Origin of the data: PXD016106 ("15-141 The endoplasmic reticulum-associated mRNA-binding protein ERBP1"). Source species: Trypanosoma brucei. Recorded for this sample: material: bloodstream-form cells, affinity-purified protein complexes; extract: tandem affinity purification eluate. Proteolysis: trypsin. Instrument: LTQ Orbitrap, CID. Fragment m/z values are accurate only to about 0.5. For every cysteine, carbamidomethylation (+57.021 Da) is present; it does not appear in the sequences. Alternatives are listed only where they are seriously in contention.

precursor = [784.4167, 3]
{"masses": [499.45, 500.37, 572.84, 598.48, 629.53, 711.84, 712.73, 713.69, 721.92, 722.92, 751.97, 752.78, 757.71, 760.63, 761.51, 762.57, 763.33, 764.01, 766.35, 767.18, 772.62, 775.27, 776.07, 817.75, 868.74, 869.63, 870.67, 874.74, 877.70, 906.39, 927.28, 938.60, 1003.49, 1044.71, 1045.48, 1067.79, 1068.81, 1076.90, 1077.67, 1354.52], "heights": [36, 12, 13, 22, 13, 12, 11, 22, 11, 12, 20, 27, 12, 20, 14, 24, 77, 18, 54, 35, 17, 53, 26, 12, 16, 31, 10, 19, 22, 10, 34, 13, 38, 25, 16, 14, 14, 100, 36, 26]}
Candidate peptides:
#1 AKFEELNM[Oxidation]DLFKGTLVPVQR [0.99]
Modifications: oxidation on M8
Elemental formula: C106H171N27O31S
Mass error: -3.1 ppm
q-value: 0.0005
Protein's organism: Trypanosoma brucei
Observed mass: 2350.228 Da
Order not fixed by the main ion series: A1-K2, E5-L6, M8-D9, G13-L15, P17-R20
Identified fragments:
499.45,y4+
598.48,y5+
869.63,y8+
572.84,y10++
629.53,y11++
760.63,y13++
817.75,y14++
938.60,y16++
1003.49,y17++
1076.90,y18++
1354.52,b11+
877.70,b15++
927.28,b16++
1067.79,y18-H2O++
868.74,b15-H2O++
500.37,y4+ 13C
870.67,y8+ 13C